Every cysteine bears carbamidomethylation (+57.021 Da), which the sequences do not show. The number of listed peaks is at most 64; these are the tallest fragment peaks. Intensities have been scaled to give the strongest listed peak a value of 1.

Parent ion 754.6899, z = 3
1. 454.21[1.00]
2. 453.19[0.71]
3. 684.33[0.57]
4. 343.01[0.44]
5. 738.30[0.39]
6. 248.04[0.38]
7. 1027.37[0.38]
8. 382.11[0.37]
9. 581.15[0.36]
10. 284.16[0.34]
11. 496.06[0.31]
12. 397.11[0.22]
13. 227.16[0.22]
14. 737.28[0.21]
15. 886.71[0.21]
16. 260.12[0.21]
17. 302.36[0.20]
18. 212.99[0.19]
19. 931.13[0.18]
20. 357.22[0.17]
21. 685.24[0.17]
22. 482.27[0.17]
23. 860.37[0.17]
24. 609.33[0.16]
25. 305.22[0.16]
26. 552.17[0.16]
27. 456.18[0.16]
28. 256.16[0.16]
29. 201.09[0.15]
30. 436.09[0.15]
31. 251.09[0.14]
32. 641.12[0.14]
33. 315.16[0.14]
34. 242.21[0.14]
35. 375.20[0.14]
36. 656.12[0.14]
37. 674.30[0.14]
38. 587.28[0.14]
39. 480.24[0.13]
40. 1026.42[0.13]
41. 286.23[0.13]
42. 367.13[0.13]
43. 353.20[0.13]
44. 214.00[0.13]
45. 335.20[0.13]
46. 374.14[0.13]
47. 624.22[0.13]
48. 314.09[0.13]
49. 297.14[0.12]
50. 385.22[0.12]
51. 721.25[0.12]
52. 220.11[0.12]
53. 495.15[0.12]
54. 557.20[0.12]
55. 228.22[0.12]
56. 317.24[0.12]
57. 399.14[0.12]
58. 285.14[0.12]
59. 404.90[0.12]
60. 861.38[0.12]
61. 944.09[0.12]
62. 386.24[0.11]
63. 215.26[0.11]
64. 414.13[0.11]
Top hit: EAIAAGADVIMFDNCPPDTVR - 90%
Formula: C96H152N26O33S2
Calculated monoisotopic mass: 2261.0457 Da
Mass error: +1.0 ppm
Bond coverage: 6 of 20
Protein's organism: Bacillus subtilis
Observed mass: 2261.048 Da
Annotation:
1. 454.21[1.00] = ?
2. 453.19[0.71] = ?
3. 684.33[0.57] = y6
4. 343.01[0.44] = y6^2+
5. 738.30[0.39] = ?
6. 248.04[0.38] = ?
7. 1027.37[0.38] = ?
8. 382.11[0.37] = ?
9. 581.15[0.36] = ?
10. 284.16[0.34] = ?
11. 496.06[0.31] = ?
12. 397.11[0.22] = ?
13. 227.16[0.22] = ?
14. 737.28[0.21] = ?
15. 886.71[0.21] = ?
16. 260.12[0.21] = ?
17. 302.36[0.20] = ?
18. 212.99[0.19] = ?
19. 931.13[0.18] = ?
20. 357.22[0.17] = y3-H2O or a4
21. 685.24[0.17] = y6 M+1
22. 482.27[0.17] = ?
23. 860.37[0.17] = ?
24. 609.33[0.16] = ?
25. 305.22[0.16] = ?
26. 552.17[0.16] = ?
27. 456.18[0.16] = b5 or b10^2+
28. 256.16[0.16] = y2-H2O
29. 201.09[0.15] = b2
30. 436.09[0.15] = ?
31. 251.09[0.14] = ?
32. 641.12[0.14] = ?
33. 315.16[0.14] = ?
34. 242.21[0.14] = ?
35. 375.20[0.14] = y3
36. 656.12[0.14] = ?
37. 674.30[0.14] = ?
38. 587.28[0.14] = y5
39. 480.24[0.13] = ?
40. 1026.42[0.13] = ?
41. 286.23[0.13] = a3
42. 367.13[0.13] = b4-H2O
43. 353.20[0.13] = ?
44. 214.00[0.13] = ?
45. 335.20[0.13] = ?
46. 374.14[0.13] = ?
47. 624.22[0.13] = ?
48. 314.09[0.13] = b3
49. 297.14[0.12] = ?
50. 385.22[0.12] = b4
51. 721.25[0.12] = ?
52. 220.11[0.12] = ?
53. 495.15[0.12] = ?
54. 557.20[0.12] = ?
55. 228.22[0.12] = ?
56. 317.24[0.12] = ?
57. 399.14[0.12] = ?
58. 285.14[0.12] = ?
59. 404.90[0.12] = ?
60. 861.38[0.12] = ?
61. 944.09[0.12] = ?
62. 386.24[0.11] = ?
63. 215.26[0.11] = ?
64. 414.13[0.11] = ?

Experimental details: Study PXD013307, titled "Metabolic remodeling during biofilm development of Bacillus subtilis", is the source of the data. The analysed material came from Bacillus subtilis subsp. subtilis NCIB 3610 = ATCC 6051 = DSM 10. Recorded for this sample: strain: NCIB 3610; material: pellicle biofilm cells; time: 32 h. Digestion enzyme: trypsin. Fragmentation type: HCD. Expect fragment mass errors of up to 0.5 m/z.